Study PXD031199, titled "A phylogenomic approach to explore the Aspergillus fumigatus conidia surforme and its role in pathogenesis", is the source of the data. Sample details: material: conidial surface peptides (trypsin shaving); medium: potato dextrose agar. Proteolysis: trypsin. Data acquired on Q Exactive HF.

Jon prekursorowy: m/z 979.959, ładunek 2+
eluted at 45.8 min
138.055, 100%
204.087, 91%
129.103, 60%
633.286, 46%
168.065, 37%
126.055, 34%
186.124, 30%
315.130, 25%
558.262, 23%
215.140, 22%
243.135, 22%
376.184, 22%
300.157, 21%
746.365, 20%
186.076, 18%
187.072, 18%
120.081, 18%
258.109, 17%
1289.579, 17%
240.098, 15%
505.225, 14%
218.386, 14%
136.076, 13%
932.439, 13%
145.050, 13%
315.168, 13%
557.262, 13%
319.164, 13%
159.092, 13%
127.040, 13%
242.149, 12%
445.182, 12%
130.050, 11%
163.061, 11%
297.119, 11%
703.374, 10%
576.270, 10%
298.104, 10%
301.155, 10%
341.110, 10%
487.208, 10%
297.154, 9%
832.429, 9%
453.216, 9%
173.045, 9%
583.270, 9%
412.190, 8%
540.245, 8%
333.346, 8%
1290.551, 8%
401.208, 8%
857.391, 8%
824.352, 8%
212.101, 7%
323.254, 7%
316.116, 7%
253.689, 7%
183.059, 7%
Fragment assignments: {"319.164": "y3 +KDG", "376.184": "y4 +G", "505.225": "y5 +E", "576.270": "y6 +A", "633.286": "y7 +G", "746.365": "y8 +I", "932.439": "y9 +W", "1289.579": "y13", "243.135": "b2 +IE", "300.157": "b3 +G", "557.262": "b5 +EQ", "301.155": "y3-H2O", "487.208": "y5-H2O", "558.262": "y6-H2O", "215.140": "a2", "240.098": "GAE-H2O internal", "242.149": "IGA internal", "258.109": "GAE internal", "297.119": "GEQ-H2O internal", "297.154": "EGK-H2O internal", "298.104": "EGE-H2O internal", "315.130": "GEQ internal", "315.168": "EGK internal", "316.116": "EGE internal", "159.092": "imm. W"}
Call: IEGEQLGNGEWIGAEGKDG, 99%
Formula: C83H127N23O32
Monoisotopic mass: 1957.9017 Da
Cleavages seen: 11 of 18
From protein: Griffithsin (ALT_9047, A0AAN4PT51)
Position in protein: 119-137
Termini: one end was not made by the enzyme